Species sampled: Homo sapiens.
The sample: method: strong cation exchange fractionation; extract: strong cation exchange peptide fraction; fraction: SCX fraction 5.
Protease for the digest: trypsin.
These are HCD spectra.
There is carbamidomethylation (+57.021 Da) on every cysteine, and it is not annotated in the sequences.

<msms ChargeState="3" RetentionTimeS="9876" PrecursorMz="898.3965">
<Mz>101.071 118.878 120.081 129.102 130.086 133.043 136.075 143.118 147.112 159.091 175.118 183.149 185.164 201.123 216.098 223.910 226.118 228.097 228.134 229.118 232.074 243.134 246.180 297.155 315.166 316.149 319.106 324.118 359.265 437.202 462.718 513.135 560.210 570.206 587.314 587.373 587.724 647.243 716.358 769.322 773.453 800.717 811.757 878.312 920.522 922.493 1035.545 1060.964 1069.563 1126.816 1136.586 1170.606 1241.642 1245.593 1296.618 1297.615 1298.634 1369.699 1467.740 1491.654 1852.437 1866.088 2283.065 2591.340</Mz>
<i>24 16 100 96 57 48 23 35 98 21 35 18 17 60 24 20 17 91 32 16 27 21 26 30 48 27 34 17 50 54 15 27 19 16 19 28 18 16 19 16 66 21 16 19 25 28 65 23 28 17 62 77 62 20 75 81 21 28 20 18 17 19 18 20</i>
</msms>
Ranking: {"ACSPCSSQSSSSGICTDFWDLLVK selected as M+1": "very likely, 90%"}
Molecular formula: C112H174N30O41S3 | Monoisotopic mass: 2691.1615 Da | Matched intensity: 47% | Bonds covered: 12 of 23 | Protein: E3 ubiquitin-protein ligase HUWE1 (HUWE1, Q7Z6Z7) | Position in protein: 3371-3394 | Measured neutral mass: 2692.168 Da (M+1 peak) | Stretches of unproven order: A1-C2, P4-Q8, S9-I14, D20-L21
Matched peaks: immonium F = 120.081, y1 = 147.112, y1-H2O = 129.102, y10 iso1 = 1297.615, y10 = 1296.618, y6 = 773.453, y8 = 1035.545, y9 = 1136.586, y1-NH3 = 130.086, y3 = 359.265, immonium C(cam) = 133.043, b3 = 319.106, y5 = 587.373, b2 = 232.074, y2 = 246.180, y7 = 920.522, immonium Q = 101.071, immonium W = 159.091, int. PCSSQ = 560.210, b8 = 878.312, int. PCSSQS = 647.243